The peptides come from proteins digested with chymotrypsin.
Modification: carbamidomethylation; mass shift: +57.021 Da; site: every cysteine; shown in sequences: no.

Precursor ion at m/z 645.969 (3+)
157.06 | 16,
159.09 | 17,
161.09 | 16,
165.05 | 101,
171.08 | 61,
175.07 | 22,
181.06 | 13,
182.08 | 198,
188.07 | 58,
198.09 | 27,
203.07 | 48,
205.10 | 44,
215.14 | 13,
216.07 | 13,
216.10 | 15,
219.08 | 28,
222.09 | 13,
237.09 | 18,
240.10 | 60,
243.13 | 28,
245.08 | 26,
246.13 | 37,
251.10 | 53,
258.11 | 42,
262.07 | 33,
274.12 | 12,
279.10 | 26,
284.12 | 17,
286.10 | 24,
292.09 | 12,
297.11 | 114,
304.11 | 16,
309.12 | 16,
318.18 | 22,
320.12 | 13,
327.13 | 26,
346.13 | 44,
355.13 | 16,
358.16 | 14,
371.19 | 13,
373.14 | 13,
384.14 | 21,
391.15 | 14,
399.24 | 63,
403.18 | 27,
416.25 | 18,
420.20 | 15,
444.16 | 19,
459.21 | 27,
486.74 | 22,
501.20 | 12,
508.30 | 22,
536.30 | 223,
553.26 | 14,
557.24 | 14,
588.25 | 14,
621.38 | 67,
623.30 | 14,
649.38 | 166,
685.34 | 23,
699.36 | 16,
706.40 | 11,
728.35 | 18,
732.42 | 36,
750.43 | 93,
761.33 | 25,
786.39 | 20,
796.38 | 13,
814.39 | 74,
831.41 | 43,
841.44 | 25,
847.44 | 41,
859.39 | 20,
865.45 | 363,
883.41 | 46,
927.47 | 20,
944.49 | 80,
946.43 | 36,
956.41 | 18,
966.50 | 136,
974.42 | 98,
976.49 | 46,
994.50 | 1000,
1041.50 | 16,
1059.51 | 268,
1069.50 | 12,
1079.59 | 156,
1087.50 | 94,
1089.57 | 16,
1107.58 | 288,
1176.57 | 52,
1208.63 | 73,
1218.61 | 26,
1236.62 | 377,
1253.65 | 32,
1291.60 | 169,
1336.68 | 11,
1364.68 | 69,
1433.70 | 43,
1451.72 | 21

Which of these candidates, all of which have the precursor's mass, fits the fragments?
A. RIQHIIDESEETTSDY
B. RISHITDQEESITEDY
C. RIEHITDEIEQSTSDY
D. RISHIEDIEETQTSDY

C = RIEHITDEIEQSTSDY.

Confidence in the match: 99%
Peak annotations: {"int. SD-CO": 175.07, "y1": 182.08, "int. QS-H2O": 198.09, "int. SD": 203.07, "int. IT": 215.14, "int. QS": 216.10, "int. EQ-H2O": 240.10, "int. IE": 243.13, "int. DE": 245.08, "int. EQ": 258.11, "y2-H2O": 279.10, "int. TSD-H2O": 286.10, "y2": 297.11, "int. TSD": 304.11, "int. TDE": 346.13, "int. DEI": 358.16, "int. IEQ": 371.19, "y3": 384.14, "int. STSD": 391.15, "b3": 399.24, "int. ITDE": 459.21, "a4": 508.30, "b4": 536.30, "a5": 621.38, "b5": 649.38, "b6-H2O": 732.42, "b6": 750.43, "b7-H2O": 847.44, "b7": 865.45, "a8": 966.50, "b8-H2O": 976.49, "b8": 994.50, "a9": 1079.59, "b9-H2O": 1089.57, "b9": 1107.58, "a10": 1208.63, "b10-H2O": 1218.61, "b10": 1236.62, "a11": 1336.68, "b11": 1364.68, "b12-H2O": 1433.70, "b12": 1451.72}